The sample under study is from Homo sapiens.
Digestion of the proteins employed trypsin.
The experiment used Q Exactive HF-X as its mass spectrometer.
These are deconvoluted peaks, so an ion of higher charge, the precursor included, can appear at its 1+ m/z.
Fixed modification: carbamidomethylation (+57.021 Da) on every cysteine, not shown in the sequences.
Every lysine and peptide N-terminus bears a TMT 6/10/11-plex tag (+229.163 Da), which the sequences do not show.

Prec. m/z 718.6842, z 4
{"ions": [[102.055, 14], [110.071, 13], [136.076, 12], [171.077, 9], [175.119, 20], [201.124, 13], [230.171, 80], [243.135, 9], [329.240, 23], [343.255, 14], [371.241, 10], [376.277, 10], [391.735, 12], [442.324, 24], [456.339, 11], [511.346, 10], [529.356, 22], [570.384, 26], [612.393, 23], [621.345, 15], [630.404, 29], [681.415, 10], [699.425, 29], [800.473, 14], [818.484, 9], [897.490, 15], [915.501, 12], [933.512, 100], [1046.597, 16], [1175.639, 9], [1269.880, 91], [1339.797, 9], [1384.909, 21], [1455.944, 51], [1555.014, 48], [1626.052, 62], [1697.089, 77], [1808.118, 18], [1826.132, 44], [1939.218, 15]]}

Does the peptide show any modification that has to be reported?
No.

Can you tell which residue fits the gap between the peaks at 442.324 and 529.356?
Peak-to-peak difference 87.032; matches serine (S), residue mass 87.032.

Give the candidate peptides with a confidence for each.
{"VLSTSTDLEAAVADALKKPVR": "99%"}

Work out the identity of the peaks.
  933.512 b7
  1269.880 y7
  230.171 whole tag
  1697.089 y12
  1626.052 y11
  1455.944 y9
  1555.014 y10
  1826.132 y13
  630.404 b4
  699.425 b5-H2O
  442.324 b2
  329.240 b1
  612.393 b4-H2O
  529.356 b3
  1384.909 y8
  175.119 y1
  1808.118 y13-H2O
  1046.597 b8
  1939.218 y14
  102.055 immonium E
  800.473 b6-H2O
  201.124 internal LS
  915.501 b7-H2O
  511.346 b3-H2O
  371.241 y3
  1175.639 b9
  818.484 b6
  243.135 internal LE

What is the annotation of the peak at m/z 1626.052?
At m/z 1626.052 the ion is y11, which denotes the last 11 residues (AVADALKKPVR), charge 1+.

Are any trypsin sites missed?
The enzyme failed to cut after K17, giving a count of 1.